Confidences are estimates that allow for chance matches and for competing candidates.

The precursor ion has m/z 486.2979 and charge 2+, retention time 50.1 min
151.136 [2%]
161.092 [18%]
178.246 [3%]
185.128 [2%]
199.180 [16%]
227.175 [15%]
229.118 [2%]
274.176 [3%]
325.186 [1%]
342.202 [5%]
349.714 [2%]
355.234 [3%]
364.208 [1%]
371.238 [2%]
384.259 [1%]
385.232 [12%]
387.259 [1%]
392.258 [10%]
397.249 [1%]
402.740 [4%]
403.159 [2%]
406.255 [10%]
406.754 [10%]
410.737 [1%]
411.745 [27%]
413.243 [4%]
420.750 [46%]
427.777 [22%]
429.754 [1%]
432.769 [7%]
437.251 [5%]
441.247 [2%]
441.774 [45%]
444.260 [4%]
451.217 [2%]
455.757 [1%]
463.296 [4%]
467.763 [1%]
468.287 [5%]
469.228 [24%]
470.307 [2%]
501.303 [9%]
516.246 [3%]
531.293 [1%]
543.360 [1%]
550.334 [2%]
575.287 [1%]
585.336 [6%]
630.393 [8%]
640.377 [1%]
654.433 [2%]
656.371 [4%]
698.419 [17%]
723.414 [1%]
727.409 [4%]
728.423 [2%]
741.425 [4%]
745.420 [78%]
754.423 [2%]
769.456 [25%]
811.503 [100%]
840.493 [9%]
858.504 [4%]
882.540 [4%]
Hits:
  ILDSRLIAA: secure
Monoisotopic mass: 970.5811 Da
Error: +0.1 ppm
Backbone bonds with an ion: 8 of 8
Protein's organism: Homo sapiens
Precursor neutral mass: 970.581 Da
Order not fixed by the main ion series: none
Fragment ions:
151.136 [2%] = ?
161.092 [18%] = y2+
178.246 [3%] = ?
185.128 [2%] = internal IA
199.180 [16%] = a2+
227.175 [15%] = b2+
229.118 [2%] = internal LD
274.176 [3%] = y3+
325.186 [1%] = ?
342.202 [5%] = b3+
349.714 [2%] = b6++
355.234 [3%] = ?
364.208 [1%] = y7-H2O++
371.238 [2%] = ?
384.259 [1%] = ?
385.232 [12%] = ?
387.259 [1%] = y4+
392.258 [10%] = ?
397.249 [1%] = b7-H2O++
402.740 [4%] = ?
403.159 [2%] = ?
406.255 [10%] = b7++
406.754 [10%] = b7++ iso1
410.737 [1%] = ?
411.745 [27%] = ?
413.243 [4%] = ?
420.750 [46%] = y8-H2O++
427.777 [22%] = ?
429.754 [1%] = y8++
432.769 [7%] = b8-H2O++
437.251 [5%] = ?
441.247 [2%] = ?
441.774 [45%] = b8++
444.260 [4%] = ?
451.217 [2%] = ?
455.757 [1%] = ?
463.296 [4%] = ?
467.763 [1%] = ?
468.287 [5%] = ?
469.228 [24%] = ?
470.307 [2%] = internal SRLI
501.303 [9%] = ?
516.246 [3%] = ?
531.293 [1%] = ?
543.360 [1%] = y5+
550.334 [2%] = ?
575.287 [1%] = ?
585.336 [6%] = b5+
630.393 [8%] = y6+
640.377 [1%] = ?
654.433 [2%] = ?
656.371 [4%] = ?
698.419 [17%] = b6+
723.414 [1%] = ?
727.409 [4%] = y7-H2O+
728.423 [2%] = ?
741.425 [4%] = ?
745.420 [78%] = y7+
754.423 [2%] = ?
769.456 [25%] = ?
811.503 [100%] = b7+
840.493 [9%] = y8-H2O+
858.504 [4%] = y8+
882.540 [4%] = b8+

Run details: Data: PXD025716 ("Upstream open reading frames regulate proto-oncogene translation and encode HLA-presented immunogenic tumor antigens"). Origin (species): Homo sapiens. Recorded for this sample: material: CD34-enriched hematopoietic progenitor cells from mobilized blood; clinical group: benign (no hematological malignancy); extract: HLA class I peptides (W6/32 immunoaffinity); method: nano-LC-MS/MS, Orbitrap Fusion Lumos, CID, positive. No protease digestion was performed before the peptides were measured. Fragmentation method: CID.